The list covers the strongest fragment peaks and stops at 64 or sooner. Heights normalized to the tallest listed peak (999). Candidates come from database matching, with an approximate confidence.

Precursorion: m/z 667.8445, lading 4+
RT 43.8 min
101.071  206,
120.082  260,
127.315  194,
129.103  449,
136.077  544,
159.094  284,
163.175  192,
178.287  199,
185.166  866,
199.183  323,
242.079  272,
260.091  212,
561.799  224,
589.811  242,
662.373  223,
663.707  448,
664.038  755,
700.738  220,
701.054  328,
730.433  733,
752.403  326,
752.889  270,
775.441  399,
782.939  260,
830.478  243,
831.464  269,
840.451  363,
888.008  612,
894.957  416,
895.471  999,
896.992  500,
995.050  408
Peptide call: GSDYEQPVLDFIEKMKGLNEISR (low)
Precursor neutral mass: 2667.349 Da
Peak assignments:
101.07,imm(Q)
120.08,imm(F)
136.08,imm(Y)
242.08,b3-H2O
260.09,b3
663.71,y17(3+)
664.04,y17(3+) 13C
782.94,y13(2+)
840.45,y14(2+)
896.99,y15(2+)
995.05,y17(2+)

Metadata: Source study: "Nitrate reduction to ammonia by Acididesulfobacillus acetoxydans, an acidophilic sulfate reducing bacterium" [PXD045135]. Sample: Acididesulfobacillus acetoxydans. The sample: strain: DSM 29876; material: cells; medium: anoxic basal medium with glycerol and yeast extract; time: mid-exponential phase; treatment: nitrate as electron acceptor (20 mM nitrate). Digest: trypsin. The peptide ions were fragmented by HCD; the mass spectrometer was Orbitrap Exploris 480.